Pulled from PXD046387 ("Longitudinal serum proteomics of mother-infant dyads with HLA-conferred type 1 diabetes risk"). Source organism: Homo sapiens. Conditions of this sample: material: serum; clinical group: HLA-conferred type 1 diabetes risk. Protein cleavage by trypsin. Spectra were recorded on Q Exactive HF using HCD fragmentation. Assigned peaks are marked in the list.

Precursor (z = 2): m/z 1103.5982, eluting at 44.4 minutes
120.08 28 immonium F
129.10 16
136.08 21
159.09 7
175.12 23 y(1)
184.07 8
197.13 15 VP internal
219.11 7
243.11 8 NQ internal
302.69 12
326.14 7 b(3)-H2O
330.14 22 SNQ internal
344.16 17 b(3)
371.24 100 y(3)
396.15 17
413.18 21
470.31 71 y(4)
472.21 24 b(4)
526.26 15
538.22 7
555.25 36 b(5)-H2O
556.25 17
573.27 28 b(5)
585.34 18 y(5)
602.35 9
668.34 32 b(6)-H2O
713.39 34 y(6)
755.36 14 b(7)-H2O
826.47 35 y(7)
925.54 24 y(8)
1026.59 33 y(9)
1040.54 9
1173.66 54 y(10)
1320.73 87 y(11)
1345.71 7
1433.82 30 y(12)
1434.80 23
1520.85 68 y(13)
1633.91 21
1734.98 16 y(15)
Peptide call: (+43.01)-VSNQTLSLFFTVLQDVPVR
Certainty: highly likely
Mods: carbamylation on the N-terminus
Elemental formula: C100H160N26O30
Monoisotopic mass: 2205.1794 Da
Precursor error: +1.1 ppm
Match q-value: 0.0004
Observed mass: 2205.182 Da